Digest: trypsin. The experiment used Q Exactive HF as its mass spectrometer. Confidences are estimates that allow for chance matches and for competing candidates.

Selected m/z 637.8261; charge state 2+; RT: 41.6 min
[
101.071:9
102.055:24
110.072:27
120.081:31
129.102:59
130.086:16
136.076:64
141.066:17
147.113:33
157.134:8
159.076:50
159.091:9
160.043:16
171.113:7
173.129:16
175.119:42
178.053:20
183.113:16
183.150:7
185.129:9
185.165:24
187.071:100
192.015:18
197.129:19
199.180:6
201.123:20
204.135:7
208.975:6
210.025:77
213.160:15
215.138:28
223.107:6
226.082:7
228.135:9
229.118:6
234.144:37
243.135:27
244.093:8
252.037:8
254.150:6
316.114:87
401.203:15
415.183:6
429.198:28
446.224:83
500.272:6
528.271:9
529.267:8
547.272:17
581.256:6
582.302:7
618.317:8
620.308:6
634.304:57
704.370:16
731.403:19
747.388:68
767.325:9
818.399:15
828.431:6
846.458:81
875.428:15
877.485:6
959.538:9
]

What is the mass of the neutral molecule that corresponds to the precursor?
In daltons, 1273.638, from (m/z − 1.00728) × 2.

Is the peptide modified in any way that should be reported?
No.

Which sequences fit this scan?
GEEIVISTPDSK - 0.99

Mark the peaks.
y1 = 147.113, y2 = 234.144, y4 = 446.224, y5 = 547.272, y6 = 634.304, y7 = 747.388, y8 = 846.458, y9 = 959.538, b2 = 187.071, b3 = 316.114, b4 = 429.198, b5 = 528.271, y1-H2O = 129.102, y1-NH3 = 130.086, y5-H2O = 529.267, a2 = 159.076, a4 = 401.203, a5 = 500.272, int(IS-CO) = 173.129, int(IS-H2O) = 183.113, int(IV-CO) = 185.165, int(IS) = 201.123, int(IV) = 213.160, int(EI-CO) = 215.138, int(EI) = 243.135, E immonium = 102.055

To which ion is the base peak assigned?
You are looking at b2 at m/z 187.071, which corresponds to the first 2 residues (GE), charge 1+.